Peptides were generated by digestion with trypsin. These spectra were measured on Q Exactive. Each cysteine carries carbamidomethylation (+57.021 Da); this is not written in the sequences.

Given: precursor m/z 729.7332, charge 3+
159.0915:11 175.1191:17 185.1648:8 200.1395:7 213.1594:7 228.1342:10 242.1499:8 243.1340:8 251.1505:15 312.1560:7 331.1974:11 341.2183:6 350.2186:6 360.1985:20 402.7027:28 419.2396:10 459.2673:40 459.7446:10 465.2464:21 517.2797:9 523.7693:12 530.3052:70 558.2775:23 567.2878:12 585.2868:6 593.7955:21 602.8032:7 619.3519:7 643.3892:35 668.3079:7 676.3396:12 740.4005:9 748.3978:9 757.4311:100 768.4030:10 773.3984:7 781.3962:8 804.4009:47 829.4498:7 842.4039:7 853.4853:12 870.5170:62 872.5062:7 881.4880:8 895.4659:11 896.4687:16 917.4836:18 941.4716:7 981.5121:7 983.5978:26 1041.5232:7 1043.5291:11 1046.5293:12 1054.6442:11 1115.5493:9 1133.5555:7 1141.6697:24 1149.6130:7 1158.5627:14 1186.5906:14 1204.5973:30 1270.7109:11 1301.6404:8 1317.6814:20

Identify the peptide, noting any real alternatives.
IHVDPNQLESAILNLAVNAR (confidence 0.99)

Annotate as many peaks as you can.
175.1191 -> y1 | 200.1395 -> int. LN-CO | 228.1342 -> int. LN | 243.1340 -> int. LE | 251.1505 -> b2 | 312.1560 -> int. VDP | 341.2183 -> int. ILN | 350.2186 -> b3 | 360.1985 -> y3 | 402.7027 -> b7++ | 459.2673 -> y4 | 465.2464 -> b4 | 523.7693 -> b9++ | 530.3052 -> y5 | 558.2775 -> b10-H2O++ | 567.2878 -> b10++ | 593.7955 -> b11-H2O++ | 602.8032 -> b11++ | 643.3892 -> y6 | 676.3396 -> b6 | 740.4005 -> y7-NH3 | 757.4311 -> y7 | 804.4009 -> b7 | 829.4498 -> b15++ | 853.4853 -> y8-NH3 | 870.5170 -> y8 | 917.4836 -> b8 | 983.5978 -> y9 | 1046.5293 -> b9 | 1054.6442 -> y10 | 1115.5493 -> b10-H2O | 1133.5555 -> b10 | 1141.6697 -> y11 | 1186.5906 -> b11-H2O | 1204.5973 -> b11 | 1270.7109 -> y12 | 1317.6814 -> b12
Further peaks fit a co-eluting peptide: AVAAQSGEQVVFSWIVWPSK, 3+, precursor 730.38. Ions: 242.1499 -> b3 | 331.1974 -> y3 | 517.2797 -> y4 | 842.4039 -> b9 | 941.4716 -> b10 | 1149.6130 -> y9